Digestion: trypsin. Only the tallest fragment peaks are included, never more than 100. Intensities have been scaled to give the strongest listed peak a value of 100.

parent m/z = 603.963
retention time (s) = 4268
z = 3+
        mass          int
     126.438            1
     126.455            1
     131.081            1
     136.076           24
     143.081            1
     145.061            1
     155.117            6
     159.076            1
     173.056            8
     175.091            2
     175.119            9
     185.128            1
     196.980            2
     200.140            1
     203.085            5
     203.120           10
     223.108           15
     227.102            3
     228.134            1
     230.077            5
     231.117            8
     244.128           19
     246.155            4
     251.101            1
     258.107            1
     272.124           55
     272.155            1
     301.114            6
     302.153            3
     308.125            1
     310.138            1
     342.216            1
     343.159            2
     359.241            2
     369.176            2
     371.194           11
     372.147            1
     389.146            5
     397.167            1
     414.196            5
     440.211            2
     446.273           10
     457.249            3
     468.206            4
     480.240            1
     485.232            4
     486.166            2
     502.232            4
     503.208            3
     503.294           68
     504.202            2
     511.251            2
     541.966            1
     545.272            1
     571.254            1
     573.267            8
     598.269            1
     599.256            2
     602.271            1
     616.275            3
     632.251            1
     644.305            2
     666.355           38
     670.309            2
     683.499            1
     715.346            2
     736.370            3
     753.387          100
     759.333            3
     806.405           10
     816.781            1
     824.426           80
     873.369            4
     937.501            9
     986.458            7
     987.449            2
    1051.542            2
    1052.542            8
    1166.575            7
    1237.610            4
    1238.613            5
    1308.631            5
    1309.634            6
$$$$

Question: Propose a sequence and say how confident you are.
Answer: {"DGVVMAADNLASYGSLAR": 0.99}

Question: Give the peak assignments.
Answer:
  753.39 y7
  824.43 y8
  503.29 y5
  272.12 b3
  666.36 y6
  136.08 Imm-Y
  244.13 a3
  223.11 int SY-CO
  371.19 b4
  446.27 y4
  203.12 int VM-CO
  806.41 y8-H2O
  175.12 y1
  937.50 y9
  173.06 b2
  231.12 int VM
  573.27 b6
  1166.58 y11
  986.46 b10
  301.11 int ADN
  1309.63 y13 13C
  203.09 int MA
  1308.63 y13
  230.08 int DN
  1238.61 y12 13C
  389.15 int MAAD
  414.20 int ADNL
  873.37 b9
  246.16 y2
  502.23 b5
  1237.61 y12
  302.15 int VMA
  759.33 b8
  736.37 y7-NH3
  1051.54 y10
  359.24 y3
  644.31 b7
  343.16 int DNL
  175.09 int MA-CO
  228.13 int NL
  258.11 int AAD
  159.08 int AS
  200.14 int NL-CO
  145.06 a2
  143.08 int AA
  545.27 a6
  308.13 int SYG
  185.13 int LA
  131.08 int AS-CO
  251.10 int SY
  342.22 y3-NH3

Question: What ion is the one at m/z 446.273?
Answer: m/z: 446.273 | Ion: y4 | Description: the last 4 residues (SLAR), charge 1+

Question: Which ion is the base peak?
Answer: At m/z 753.387 the ion is y7, which denotes the last 7 residues (SYGSLAR), charge 1+.

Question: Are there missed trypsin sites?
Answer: There are none.